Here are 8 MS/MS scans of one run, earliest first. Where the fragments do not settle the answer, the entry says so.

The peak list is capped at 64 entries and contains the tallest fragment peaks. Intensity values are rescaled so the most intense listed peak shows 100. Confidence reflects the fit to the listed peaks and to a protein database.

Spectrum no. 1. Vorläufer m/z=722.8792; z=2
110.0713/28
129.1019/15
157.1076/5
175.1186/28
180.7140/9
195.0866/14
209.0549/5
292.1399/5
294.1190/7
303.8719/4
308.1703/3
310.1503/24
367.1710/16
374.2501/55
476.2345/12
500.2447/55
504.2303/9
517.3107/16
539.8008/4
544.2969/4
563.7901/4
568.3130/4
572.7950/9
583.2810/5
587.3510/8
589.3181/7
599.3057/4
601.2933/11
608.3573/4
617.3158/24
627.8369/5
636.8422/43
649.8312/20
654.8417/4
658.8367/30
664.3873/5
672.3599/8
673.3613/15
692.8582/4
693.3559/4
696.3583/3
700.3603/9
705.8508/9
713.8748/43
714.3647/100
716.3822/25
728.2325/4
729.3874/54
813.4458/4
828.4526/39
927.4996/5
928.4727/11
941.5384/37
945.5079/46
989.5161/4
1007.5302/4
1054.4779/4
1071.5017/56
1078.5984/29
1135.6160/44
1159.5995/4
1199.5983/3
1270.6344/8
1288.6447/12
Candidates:
- TAHGHLVPDRVDK (90%)
Peak assignments:
imm H: 110.0713
y1-H2O: 129.1019
HG internal: 195.0866
b3-H2O: 292.1399
GHL internal: 308.1703
b3: 310.1503
b4: 367.1710
a5: 476.2345
b5: 504.2303
y4: 517.3107
y9^2: 539.8008
y10^2: 568.3130
PDRVD internal: 583.2810
a6: 589.3181
b6-H2O: 599.3057
b6: 617.3158
y11-H2O^2: 627.8369
y11^2: 636.8422
b12^2: 649.8312
y12^2: 672.3599
prec-H2O^2: 713.8748
prec-NH3^2: 714.3647
b7: 716.3822
y6: 729.3874
y7: 828.4526
y8: 941.5384
y9: 1078.5984
y10: 1135.6160

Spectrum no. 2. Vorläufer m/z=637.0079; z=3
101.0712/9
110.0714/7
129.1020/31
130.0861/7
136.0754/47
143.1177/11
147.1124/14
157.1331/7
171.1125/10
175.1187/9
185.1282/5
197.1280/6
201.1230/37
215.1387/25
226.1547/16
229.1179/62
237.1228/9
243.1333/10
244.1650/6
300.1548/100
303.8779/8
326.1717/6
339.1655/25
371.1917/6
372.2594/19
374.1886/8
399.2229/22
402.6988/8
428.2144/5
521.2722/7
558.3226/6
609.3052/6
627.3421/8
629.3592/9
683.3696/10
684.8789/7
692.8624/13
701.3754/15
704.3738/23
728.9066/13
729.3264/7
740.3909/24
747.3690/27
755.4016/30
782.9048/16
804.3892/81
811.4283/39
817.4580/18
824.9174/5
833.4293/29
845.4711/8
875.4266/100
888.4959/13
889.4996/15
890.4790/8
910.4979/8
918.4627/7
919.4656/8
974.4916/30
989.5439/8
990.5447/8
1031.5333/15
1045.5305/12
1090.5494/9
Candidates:
- IIRDEQYTALSNMPKK isolated at M+2 (98%)
Peak assignments:
imm Q: 101.0712
y1-H2O: 129.1020
y1-NH3: 130.0861
imm Y: 136.0754
y1: 147.1124
y3: 372.2594
b5: 627.3421
y6: 704.3738
b6: 755.4016
y7: 817.4580
y8: 888.4959
y8 M+1: 889.4996
b7: 918.4627
b7 M+1: 919.4656
y9: 989.5439
y9 M+1: 990.5447
b9: 1090.5494

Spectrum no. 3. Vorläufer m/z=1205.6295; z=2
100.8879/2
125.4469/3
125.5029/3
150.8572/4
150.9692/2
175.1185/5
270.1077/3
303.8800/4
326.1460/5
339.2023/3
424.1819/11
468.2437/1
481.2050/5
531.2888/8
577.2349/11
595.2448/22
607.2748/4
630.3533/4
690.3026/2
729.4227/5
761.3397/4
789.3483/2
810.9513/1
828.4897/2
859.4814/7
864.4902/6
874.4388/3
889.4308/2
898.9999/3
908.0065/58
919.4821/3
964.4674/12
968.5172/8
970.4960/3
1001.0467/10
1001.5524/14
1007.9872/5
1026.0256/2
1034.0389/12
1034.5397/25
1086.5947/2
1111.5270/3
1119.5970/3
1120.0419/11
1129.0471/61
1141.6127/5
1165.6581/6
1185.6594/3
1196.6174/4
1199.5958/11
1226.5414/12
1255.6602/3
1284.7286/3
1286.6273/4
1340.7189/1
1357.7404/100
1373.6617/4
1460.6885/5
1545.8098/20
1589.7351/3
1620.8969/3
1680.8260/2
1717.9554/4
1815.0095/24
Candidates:
- GGGPGPGDPPPSETHKLVVVGGGGVGK isolated at M+1 (90%)
Peak assignments:
PGD internal: 270.1077
b5: 326.1460
PGPGD internal: 424.1819
y7: 531.2888
b8-H2O: 577.2349
b8: 595.2448
y8: 630.3533
y9: 729.4227
b10: 789.3483
y17^2: 810.9513
y10: 828.4897
y18^2: 859.4814
y19-H2O^2: 898.9999
y19^2: 908.0065
y22-NH3^2: 1034.0389
y22-NH3^2 M+1: 1034.5397
y24^2: 1119.5970
prec-NH3^2: 1196.6174
y17: 1620.8969
b18: 1680.8260
y18: 1717.9554
y19: 1815.0095

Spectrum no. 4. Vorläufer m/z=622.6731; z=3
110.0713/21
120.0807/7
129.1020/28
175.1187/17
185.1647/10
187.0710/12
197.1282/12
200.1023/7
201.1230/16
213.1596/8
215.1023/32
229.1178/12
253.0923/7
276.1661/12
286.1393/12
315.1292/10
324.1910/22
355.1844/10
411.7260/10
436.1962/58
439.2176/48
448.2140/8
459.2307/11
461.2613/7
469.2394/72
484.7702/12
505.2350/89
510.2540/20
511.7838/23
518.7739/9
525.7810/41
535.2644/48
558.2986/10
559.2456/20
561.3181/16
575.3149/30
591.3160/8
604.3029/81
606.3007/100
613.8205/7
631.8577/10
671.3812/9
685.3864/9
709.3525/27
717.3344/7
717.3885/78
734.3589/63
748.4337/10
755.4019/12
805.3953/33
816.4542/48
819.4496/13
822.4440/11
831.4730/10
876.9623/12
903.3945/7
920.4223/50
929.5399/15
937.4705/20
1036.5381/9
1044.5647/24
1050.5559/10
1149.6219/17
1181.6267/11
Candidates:
- LDKSQIHDIVLVGGS[+27.9949]TR (75%)
- LDKSQIHDIVLVGGST[+27.9949]R (10%)
Peak assignments (top candidate):
imm H: 110.0713
y1: 175.1187
IV-CO internal: 185.1647
a2: 201.1230
IV internal: 213.1596
b2: 229.1178
HD internal: 253.0923
y2: 276.1661
b7^2: 411.7260
y4: 448.2140
b8^2: 469.2394
y5: 505.2350
b9^2: 525.7810
b10^2: 575.3149
y11^2: 591.3160
y6: 604.3029
b11^2: 631.8577
b6: 685.3864
y7: 717.3885
y14^2: 755.4019
y8: 816.4542
y15^2: 819.4496
b7: 822.4440
y16^2: 876.9623
y9: 929.5399
b8: 937.4705
y10: 1044.5647
b9: 1050.5559
b10: 1149.6219
y11: 1181.6267

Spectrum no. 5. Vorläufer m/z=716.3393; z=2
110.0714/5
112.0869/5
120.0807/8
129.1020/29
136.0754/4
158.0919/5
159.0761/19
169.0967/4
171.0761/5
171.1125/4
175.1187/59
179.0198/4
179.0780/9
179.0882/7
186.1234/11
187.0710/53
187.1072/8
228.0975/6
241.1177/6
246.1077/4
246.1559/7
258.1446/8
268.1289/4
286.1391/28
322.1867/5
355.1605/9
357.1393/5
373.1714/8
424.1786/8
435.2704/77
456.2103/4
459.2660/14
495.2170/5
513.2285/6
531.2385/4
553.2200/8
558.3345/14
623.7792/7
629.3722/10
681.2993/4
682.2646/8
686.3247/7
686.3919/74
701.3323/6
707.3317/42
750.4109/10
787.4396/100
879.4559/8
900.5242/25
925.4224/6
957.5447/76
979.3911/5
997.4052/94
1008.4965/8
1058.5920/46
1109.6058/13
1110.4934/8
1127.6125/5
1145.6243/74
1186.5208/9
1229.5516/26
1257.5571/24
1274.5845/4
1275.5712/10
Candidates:
- GKSEEELSDLFR plus a sodium ion in place of a proton (+21.982 Da), site not determined (90%)
Peak assignments:
imm R-NH3: 112.0869
imm F: 120.0807
y1-NH3: 158.0919
b2-NH3: 169.0967
y1: 175.1187
b2: 186.1234
y2: 322.1867
b4: 424.1786
y3: 435.2704
b5: 553.2200
y10^2: 623.7792
b6: 682.2646
prec-H2O^2: 707.3317
y6: 750.4109
y7: 879.4559
b9-H2O: 979.3911
b9: 997.4052
y8: 1008.4965
b10: 1110.4934
b11: 1257.5571

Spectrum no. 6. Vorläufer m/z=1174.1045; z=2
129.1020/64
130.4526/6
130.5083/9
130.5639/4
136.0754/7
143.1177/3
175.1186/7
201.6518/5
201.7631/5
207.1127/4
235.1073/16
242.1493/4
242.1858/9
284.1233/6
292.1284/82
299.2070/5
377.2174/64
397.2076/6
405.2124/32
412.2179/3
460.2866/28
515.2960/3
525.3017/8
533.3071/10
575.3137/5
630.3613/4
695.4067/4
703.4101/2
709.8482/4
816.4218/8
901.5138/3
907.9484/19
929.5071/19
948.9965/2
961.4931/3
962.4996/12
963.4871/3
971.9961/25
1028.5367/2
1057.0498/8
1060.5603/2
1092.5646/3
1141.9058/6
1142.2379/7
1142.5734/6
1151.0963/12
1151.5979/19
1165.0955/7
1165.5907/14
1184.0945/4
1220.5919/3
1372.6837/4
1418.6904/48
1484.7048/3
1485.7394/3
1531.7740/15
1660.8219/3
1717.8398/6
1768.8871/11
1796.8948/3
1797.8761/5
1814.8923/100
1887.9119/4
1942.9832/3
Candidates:
- YAGLKPGELPTC[+57.0215]ES[+27.9949]LKDTIAR (85%)
Peak assignments:
imm Y: 136.0754
y1: 175.1186
a2: 207.1127
b2: 235.1073
AGL internal: 242.1493
LK internal: 242.1858
PGE internal: 284.1233
b3: 292.1284
GLK internal: 299.2070
a4: 377.2174
PGEL internal: 397.2076
b4: 405.2124
KPGE internal: 412.2179
y4: 460.2866
b5-H2O: 515.2960
b5: 533.3071
y5: 575.3137
b6: 630.3613
y6: 703.4101
y12^2: 709.8482
b8: 816.4218
a9: 901.5138
y16^2: 907.9484
b9: 929.5071
y17-NH3^2: 963.4871
y17^2: 971.9961
y18^2: 1028.5367
y19^2: 1057.0498
y9: 1060.5603
y20^2: 1092.5646
prec-H2O^2: 1165.0955
prec-NH3^2: 1165.5907
y10: 1220.5919
y12: 1418.6904
y13: 1531.7740
y14: 1660.8219
y15: 1717.8398
y16-H2O: 1796.8948
y16-NH3: 1797.8761
y16: 1814.8923
b17: 1887.9119
y17: 1942.9832

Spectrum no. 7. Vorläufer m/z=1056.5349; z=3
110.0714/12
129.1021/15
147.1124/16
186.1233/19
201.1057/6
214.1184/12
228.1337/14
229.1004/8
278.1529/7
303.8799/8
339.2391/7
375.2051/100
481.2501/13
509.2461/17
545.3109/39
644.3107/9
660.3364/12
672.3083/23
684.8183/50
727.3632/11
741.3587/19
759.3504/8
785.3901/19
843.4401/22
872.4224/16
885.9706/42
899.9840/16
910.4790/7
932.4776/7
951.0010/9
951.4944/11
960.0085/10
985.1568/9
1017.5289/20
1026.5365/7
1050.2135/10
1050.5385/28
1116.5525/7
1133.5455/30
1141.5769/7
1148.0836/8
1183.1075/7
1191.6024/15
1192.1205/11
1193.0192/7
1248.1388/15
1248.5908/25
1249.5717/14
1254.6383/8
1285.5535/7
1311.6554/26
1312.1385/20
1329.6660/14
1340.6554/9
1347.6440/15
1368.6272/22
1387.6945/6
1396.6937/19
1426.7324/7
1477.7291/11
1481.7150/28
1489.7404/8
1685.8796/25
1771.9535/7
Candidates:
- NVTGHYISPFHDIPLKVNSKEEN[+0.9840]GIPMK isolated at M+2 (90%)
Peak assignments:
imm H: 110.0714
y1-H2O: 129.1021
y1: 147.1124
a2: 186.1233
PM-CO internal: 201.1057
b2: 214.1184
PM internal: 229.1004
y2: 278.1529
PLK internal: 339.2391
y3: 375.2051
a5: 481.2501
b5: 509.2461
y5: 545.3109
a6: 644.3107
y6: 660.3364
b6: 672.3083
b12^2: 684.8183
b13^2: 741.3587
b7: 785.3901
b8: 872.4224
b16^2: 910.4790
b17-H2O^2: 951.0010
b17-NH3^2: 951.4944
b17^2: 960.0085
b10: 1116.5525
y10: 1133.5455
b12: 1368.6272
b25-NH3^2: 1387.6945
b13: 1481.7150

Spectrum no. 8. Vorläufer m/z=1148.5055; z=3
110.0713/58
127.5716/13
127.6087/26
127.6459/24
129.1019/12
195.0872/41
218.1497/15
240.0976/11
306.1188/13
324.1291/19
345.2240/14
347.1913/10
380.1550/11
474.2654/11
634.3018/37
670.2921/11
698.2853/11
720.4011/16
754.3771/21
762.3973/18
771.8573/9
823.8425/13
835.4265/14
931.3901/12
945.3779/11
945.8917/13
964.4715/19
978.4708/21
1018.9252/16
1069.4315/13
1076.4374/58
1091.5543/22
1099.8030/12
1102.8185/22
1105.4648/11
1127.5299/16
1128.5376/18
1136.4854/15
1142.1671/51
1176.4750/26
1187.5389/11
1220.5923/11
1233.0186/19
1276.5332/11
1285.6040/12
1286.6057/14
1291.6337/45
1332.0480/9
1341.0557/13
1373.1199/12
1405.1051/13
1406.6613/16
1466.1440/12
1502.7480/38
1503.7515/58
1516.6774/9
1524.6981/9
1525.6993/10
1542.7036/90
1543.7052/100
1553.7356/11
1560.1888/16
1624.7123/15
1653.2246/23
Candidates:
- HGESTWNQENRFC[+57.0215]GWFDAELSEKGTEEAK isolated at M+1 (99%)
Peak assignments:
imm H: 110.0713
y1-H2O: 129.1019
b2: 195.0872
y2: 218.1497
b3-H2O: 306.1188
b3: 324.1291
y3: 347.1913
y6: 634.3018
b11^2: 670.2921
b6: 698.2853
y7: 762.3973
b13^2: 823.8425
y9: 978.4708
b16^2: 1018.9252
b9: 1069.4315
b17^2: 1076.4374
y10: 1091.5543
prec-H2O^3: 1142.1671
b19^2: 1176.4750
y20^2: 1187.5389
y11: 1220.5923
b20^2: 1233.0186
b21^2: 1276.5332
y12: 1291.6337
b22-H2O^2: 1332.0480
b22^2: 1341.0557
y23^2: 1373.1199
b23^2: 1405.1051
y13: 1406.6613
y24^2: 1466.1440
y25^2: 1516.6774
y14: 1553.7356
y26^2: 1560.1888
y27^2: 1624.7123
y28^2: 1653.2246

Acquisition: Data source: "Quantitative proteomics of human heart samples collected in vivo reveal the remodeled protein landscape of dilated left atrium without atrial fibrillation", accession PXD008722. The specimen is from Homo sapiens. Sample conditions: material: right atrium biopsy; clinical group: mitral valve regurgitation; fraction: 12. Protein cleavage by trypsin. Which instrument and fragmentation? Q Exactive and HCD.